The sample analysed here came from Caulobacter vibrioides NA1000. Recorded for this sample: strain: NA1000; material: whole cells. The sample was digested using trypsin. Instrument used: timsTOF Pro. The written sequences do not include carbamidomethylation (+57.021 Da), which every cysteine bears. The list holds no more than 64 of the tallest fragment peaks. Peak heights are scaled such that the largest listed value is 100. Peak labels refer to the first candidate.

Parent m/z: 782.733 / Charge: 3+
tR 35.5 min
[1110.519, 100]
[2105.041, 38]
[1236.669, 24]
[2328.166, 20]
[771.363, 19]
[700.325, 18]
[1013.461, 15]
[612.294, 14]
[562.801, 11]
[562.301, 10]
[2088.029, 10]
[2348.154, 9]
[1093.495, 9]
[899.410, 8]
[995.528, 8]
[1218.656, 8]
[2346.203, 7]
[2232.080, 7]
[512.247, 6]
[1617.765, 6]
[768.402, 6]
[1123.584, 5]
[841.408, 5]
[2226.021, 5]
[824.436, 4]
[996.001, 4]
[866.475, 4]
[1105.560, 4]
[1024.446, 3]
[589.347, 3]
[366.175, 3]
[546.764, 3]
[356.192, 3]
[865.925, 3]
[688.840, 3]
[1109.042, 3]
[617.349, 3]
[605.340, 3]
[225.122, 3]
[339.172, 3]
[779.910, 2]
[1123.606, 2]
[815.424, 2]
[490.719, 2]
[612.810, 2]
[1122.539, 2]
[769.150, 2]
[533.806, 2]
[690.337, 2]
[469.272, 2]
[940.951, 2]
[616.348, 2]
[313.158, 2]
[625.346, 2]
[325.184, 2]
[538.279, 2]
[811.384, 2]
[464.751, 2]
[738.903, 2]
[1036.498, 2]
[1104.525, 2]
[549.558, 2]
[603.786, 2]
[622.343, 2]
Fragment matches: 512.25 y(4), 700.33 y(6) +ST, 771.36 y(7) +A, 899.41 y(9) +GA, 1013.46 y(10) +N, 1110.52 y(11) +P, 612.29 y(12)^2 +L, 1617.77 y(15) +HQE, 865.93 y(16)^2 +I, 996.00 y(18)^2 +LF, 2105.04 y(19) +N, 356.19 b(3) +IQN, 469.27 b(4) +L, 616.35 b(5) +F, 866.48 b(7) +IH, 1123.58 b(9) +QE, 562.30 b(9)^2, 1236.67 b(10) +L, 1093.50 y(11)-NH3, 546.76 y(11)-H2O^2, 603.79 y(12)-NH3^2, 2088.03 y(19)-NH3, 225.12 b(2)-NH3, 339.17 b(3)-NH3, 1105.56 b(9)-H2O, 1218.66 b(10)-H2O, 779.91 b(14)-NH3^2, 815.42 b(15)-NH3^2, 325.18 internal LPN, 562.80 b(9)^2 iso1
Interpretation: IQNLFIHQELPNGAASTYSSR
Estimated probability: 98%
Alternative assignments: nothing close
Molecular formula: C103H160N30O33
Calculated monoisotopic mass: 2345.1764 Da
Bond coverage: 13 of 20
Protein: YjgP/YjgQ family membrane permease (CCNA_01762, A0A0H3C867)
Measured neutral mass: 2345.177 Da